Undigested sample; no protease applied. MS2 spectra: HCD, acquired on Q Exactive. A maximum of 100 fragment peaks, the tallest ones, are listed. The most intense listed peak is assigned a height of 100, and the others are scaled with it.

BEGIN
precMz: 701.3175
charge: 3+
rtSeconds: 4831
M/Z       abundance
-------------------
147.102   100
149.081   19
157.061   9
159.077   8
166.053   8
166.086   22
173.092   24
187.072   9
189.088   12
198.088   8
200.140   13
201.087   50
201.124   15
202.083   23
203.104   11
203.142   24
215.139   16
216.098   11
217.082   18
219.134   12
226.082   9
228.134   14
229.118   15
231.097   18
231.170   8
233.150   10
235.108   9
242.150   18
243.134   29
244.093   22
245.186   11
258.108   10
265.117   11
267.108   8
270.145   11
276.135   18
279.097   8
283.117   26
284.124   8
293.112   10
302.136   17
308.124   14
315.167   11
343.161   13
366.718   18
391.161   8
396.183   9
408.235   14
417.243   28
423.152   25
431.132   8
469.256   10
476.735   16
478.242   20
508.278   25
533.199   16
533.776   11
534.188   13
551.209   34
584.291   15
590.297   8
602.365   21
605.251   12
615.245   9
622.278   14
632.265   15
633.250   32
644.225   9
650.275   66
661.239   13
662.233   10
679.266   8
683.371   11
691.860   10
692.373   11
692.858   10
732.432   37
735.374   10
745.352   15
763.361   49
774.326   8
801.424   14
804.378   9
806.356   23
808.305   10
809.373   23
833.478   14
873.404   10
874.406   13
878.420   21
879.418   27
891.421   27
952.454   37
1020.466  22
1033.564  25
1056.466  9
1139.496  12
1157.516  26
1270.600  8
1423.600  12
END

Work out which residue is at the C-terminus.
It is alanine (A).

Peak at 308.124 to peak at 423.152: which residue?
Gap 115.028: aspartate (D), residue mass 115.027.

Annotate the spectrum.
203.14 y2
308.12 b3
423.15 b4
551.21 b5
650.28 b6
763.36 b7
891.42 b8
1020.47 b9
1423.60 b13
533.20 b5-H2O
534.19 b5-NH3
632.27 b6-H2O
633.25 b6-NH3
745.35 b7-H2O
873.40 b8-H2O
315.17 internal-SNI
343.16 internal-DQV
391.16 internal-DFQ

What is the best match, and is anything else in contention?
1. SGYDQVLQENSSDFQSNIA: confident

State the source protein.
Heterogeneous nuclear ribonucleoprotein H (HNRNPH1, P31943), residues 431 to 449.